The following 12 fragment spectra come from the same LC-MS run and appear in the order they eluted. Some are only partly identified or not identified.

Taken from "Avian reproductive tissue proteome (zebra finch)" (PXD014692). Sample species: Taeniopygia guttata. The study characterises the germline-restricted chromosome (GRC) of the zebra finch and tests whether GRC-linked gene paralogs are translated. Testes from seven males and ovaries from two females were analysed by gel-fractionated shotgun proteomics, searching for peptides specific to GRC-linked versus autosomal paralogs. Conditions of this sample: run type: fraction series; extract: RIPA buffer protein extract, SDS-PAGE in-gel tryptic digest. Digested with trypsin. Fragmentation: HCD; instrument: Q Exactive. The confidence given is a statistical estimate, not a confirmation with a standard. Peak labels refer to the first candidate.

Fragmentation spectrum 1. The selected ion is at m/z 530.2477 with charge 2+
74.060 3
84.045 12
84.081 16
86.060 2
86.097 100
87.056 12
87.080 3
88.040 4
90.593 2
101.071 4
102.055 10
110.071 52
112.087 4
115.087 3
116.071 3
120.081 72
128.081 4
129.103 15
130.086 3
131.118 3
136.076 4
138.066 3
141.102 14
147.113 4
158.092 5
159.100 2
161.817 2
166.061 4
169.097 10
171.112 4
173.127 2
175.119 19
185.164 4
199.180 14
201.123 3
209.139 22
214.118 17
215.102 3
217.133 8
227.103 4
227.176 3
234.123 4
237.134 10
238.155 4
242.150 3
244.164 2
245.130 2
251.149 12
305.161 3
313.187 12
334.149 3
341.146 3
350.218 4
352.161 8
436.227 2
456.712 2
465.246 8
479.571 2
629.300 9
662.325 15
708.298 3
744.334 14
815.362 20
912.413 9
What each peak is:
  175.119 y1
  629.300 y4
  744.334 y5
  815.362 y6
  912.413 y7
  456.712 y7^2
  245.130 b2
  158.092 y1-NH3
  217.133 a2
  84.045 immonium Q-NH3
  88.040 immonium D
  101.071 immonium Q
  112.087 immonium R-NH3
  120.081 immonium F
  136.076 immonium Y
Proposed sequence: FPADQYYR (medium)

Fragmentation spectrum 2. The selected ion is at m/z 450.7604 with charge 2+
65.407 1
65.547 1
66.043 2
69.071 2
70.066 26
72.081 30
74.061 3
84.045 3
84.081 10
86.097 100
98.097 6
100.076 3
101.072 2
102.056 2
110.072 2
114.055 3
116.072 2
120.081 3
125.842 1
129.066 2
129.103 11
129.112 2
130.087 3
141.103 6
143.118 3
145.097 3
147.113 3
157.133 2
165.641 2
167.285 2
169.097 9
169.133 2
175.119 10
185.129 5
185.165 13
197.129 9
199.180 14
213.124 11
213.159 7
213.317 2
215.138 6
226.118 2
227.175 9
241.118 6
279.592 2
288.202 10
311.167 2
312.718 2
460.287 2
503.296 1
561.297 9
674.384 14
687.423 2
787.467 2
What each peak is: none made
Proposed sequence: not identified

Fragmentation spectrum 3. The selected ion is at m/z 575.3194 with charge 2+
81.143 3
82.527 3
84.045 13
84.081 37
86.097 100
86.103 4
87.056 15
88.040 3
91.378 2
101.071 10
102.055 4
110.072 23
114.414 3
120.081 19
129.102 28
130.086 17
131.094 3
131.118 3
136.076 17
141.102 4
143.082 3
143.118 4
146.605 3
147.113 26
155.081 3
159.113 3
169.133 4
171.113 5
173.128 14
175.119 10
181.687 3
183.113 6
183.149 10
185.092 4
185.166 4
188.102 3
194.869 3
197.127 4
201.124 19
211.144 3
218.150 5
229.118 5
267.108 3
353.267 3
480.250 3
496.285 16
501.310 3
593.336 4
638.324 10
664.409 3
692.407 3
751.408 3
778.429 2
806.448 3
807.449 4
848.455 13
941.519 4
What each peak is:
  175.119 y1
  480.250 y4
  638.324 y6
  751.408 y7
  848.455 y8
  201.124 b2
  183.113 b2-H2O
  173.128 a2
  86.097 immonium L/I
  136.076 immonium Y
Proposed sequence: SLTPLASAYAR (medium)

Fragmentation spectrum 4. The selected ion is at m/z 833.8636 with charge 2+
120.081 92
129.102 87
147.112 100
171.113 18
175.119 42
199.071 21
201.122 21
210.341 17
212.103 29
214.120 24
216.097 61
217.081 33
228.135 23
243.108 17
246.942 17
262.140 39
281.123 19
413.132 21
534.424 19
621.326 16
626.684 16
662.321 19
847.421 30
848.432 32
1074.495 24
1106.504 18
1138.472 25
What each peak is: none made
Proposed sequence: unassigned

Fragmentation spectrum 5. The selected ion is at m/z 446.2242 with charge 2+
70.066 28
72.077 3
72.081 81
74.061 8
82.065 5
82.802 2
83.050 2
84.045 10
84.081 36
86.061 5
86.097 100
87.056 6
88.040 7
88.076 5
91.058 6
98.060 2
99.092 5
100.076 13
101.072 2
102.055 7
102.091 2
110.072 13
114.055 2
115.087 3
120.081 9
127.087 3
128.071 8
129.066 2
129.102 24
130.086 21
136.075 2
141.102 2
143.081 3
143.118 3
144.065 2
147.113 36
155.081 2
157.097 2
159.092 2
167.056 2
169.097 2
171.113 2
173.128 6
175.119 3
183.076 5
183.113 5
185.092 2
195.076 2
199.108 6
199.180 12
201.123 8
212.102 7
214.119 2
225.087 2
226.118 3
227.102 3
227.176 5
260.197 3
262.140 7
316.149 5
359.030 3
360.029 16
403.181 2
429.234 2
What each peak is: none made
Proposed sequence: unknown

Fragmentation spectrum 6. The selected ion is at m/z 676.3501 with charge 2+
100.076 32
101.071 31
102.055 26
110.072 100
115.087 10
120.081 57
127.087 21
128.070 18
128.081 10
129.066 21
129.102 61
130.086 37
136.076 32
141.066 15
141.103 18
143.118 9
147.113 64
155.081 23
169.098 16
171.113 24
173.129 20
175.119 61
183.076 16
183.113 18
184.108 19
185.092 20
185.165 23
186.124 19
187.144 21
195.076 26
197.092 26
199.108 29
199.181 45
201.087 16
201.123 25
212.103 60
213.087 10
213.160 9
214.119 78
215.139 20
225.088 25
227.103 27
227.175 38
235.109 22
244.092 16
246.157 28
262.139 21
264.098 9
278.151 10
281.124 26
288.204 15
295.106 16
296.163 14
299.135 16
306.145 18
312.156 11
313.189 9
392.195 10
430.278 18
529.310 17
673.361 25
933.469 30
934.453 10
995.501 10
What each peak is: none made
Proposed sequence: unidentified

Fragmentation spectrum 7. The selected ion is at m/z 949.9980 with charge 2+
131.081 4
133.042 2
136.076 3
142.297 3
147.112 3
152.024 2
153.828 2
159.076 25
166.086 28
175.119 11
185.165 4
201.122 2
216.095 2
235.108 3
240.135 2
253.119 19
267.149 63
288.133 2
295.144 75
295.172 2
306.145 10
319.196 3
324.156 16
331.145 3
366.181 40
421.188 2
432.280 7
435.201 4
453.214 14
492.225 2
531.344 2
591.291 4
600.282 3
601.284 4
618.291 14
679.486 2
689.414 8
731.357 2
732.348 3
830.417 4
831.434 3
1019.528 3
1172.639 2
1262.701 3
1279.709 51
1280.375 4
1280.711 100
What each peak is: none made
Proposed sequence: none found

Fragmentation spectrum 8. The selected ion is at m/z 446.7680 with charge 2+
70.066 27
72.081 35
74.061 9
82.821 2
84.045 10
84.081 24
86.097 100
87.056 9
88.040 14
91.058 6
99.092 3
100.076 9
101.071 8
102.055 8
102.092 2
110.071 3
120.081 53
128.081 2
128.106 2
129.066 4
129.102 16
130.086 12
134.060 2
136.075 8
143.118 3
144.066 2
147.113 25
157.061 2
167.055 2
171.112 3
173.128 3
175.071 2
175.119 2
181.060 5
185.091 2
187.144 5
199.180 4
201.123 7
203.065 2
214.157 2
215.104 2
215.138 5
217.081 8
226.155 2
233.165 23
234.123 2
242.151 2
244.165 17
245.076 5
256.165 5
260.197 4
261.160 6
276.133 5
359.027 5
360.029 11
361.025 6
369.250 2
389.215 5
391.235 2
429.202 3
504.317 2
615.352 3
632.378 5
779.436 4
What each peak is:
  147.113 y1
  244.165 y2
  391.235 y3
  504.317 y4
  632.378 y5
  779.436 y6
  261.160 b2
  389.215 b3
  129.102 y1-H2O
  130.086 y1-NH3
  226.155 y2-H2O
  615.352 y5-NH3
  233.165 a2
  214.157 int QL-CO
  242.151 int QL
  276.133 int FQ
  70.066 immonium P
  84.045 immonium Q-NH3
  84.081 immonium K-NH3
  86.097 immonium L/I
  101.071 immonium Q
  120.081 immonium F
Proposed sequence: LFQLFPK (fairly high)

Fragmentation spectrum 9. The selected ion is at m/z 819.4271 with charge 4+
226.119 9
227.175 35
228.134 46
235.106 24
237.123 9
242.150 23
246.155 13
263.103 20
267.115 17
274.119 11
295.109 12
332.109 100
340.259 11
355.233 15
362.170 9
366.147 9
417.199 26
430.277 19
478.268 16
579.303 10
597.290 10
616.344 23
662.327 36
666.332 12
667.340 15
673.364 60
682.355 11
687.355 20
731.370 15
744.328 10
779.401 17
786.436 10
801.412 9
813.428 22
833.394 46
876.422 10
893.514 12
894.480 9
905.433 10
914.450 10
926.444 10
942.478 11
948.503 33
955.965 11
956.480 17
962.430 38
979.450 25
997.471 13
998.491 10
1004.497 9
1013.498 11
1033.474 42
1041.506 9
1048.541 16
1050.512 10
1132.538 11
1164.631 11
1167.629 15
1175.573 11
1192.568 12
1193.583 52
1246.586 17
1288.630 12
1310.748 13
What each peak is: none made
Proposed sequence: no peptide assigned

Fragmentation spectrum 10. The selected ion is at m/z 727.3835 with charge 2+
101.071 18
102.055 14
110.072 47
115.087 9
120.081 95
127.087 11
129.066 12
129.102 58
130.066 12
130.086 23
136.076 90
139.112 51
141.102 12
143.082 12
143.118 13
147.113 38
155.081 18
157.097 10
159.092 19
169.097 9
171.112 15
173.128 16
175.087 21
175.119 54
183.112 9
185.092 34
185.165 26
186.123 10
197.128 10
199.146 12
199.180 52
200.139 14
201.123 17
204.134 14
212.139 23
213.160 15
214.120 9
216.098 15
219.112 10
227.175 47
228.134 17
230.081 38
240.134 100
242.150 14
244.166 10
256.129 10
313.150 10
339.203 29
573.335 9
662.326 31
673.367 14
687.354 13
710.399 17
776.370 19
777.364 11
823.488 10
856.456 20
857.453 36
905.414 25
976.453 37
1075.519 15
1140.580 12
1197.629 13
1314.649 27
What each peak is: none made
Proposed sequence: no reliable match

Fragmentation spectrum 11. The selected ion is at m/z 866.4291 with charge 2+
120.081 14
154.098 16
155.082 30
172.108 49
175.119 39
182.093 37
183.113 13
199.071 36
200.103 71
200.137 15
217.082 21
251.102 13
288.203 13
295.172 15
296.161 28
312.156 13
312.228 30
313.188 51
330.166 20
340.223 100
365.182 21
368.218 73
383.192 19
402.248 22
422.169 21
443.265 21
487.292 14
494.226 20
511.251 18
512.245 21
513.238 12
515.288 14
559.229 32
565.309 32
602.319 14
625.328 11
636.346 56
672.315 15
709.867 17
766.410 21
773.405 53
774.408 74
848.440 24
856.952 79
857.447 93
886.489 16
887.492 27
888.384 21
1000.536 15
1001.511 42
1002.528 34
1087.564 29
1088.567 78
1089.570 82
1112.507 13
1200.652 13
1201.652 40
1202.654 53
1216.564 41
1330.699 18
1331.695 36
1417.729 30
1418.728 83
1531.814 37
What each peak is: none made
Proposed sequence: unknown

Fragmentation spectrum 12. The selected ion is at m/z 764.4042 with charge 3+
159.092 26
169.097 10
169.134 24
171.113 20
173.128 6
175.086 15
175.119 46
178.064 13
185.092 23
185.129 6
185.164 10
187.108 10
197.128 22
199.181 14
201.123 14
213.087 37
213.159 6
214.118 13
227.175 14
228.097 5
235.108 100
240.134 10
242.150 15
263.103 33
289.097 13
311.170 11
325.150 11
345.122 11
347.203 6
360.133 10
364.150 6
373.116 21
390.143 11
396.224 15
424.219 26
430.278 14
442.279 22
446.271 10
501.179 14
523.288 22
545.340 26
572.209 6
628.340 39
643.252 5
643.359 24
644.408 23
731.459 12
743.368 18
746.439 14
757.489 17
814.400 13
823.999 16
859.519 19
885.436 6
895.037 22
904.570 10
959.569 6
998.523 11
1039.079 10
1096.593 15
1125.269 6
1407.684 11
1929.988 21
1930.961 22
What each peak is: none made
Proposed sequence: unassigned